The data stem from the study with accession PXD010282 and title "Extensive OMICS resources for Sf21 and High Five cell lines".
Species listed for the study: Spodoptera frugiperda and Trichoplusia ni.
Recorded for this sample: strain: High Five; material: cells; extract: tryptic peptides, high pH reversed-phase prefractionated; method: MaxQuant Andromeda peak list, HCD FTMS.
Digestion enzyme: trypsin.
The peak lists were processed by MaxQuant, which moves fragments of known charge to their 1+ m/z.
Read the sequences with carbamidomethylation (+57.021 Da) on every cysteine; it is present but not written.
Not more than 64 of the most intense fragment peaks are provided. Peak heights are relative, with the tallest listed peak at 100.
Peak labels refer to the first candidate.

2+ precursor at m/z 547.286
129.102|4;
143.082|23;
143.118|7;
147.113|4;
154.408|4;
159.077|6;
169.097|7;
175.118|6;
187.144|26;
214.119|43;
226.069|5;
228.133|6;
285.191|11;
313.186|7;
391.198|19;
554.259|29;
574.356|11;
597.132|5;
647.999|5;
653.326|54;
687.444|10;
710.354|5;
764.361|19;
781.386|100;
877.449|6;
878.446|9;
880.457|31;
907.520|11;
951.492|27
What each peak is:
ion	m/z
b2	143.08
y1	175.12
b3	214.12
int VQ	228.13
a4	285.19
b4	313.19
y3	391.20
y4	554.26
y5	653.33
y6-NH3	764.36
y6	781.39
y7	880.46
y8	951.49
Call: AAAVQVYSER, firm, 99%
Modified residues: none; Molecular formula: C47H76N14O16; Matched intensity: 75%; Protein match: Ubiquitin carboxyl-terminal hydrolase (LOC113501671, A0A7E5WDB1); Position in protein: 347-356; Organism: Trichoplusia ni; Residues the ladder does not order: S8-E9